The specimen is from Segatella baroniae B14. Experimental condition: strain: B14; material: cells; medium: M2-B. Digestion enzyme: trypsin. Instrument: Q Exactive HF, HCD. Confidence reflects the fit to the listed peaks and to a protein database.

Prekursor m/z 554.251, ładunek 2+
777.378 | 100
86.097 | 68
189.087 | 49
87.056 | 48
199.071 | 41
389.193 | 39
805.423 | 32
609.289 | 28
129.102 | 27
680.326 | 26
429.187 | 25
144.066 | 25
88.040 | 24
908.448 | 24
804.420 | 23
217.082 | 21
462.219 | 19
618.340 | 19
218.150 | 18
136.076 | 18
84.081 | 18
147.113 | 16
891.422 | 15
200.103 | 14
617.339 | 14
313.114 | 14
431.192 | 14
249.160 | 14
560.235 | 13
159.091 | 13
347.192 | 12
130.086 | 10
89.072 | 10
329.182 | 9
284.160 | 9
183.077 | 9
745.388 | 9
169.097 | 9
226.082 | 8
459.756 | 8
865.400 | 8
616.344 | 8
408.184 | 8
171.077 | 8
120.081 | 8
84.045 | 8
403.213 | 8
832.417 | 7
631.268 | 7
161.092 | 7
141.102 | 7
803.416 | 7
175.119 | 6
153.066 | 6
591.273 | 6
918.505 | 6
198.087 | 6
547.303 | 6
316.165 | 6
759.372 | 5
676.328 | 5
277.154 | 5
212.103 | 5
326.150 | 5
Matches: {"DTNPAFDEAK": "high"}
Mods: none | Elemental formula: C47H70N12O19 | Share of listed intensity explained: 58% | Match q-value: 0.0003 | Protein match: Glutaredoxin-related protein (PBR_0211, D8DV48) | Residues: 43-52 | Organism: Segatella baroniae | Order not fixed by the main ion series: D1-T2
Assignments:
* 84.045 = immonium E-H2O
* 84.081 = immonium K-NH3
* 87.056 = immonium N
* 88.040 = a1
* 120.081 = immonium F
* 129.102 = y1-H2O
* 130.086 = y1-NH3
* 141.102 = PA-CO internal
* 147.113 = y1
* 169.097 = PA internal
* 189.087 = a2
* 199.071 = b2-H2O
* 212.103 = NP internal
* 217.082 = b2
* 218.150 = y2
* 313.114 = b3-H2O
* 316.165 = PAF internal
* 329.182 = y3-H2O
* 347.192 = y3
* 389.193 = y7++
* 431.192 = PAFD internal
* 462.219 = y4
* 560.235 = PAFDE internal
* 591.273 = y5-H2O
* 609.289 = y5
* 631.268 = PAFDEA internal
* 680.326 = y6
* 759.372 = y7-H2O
* 777.378 = y7
* 891.422 = y8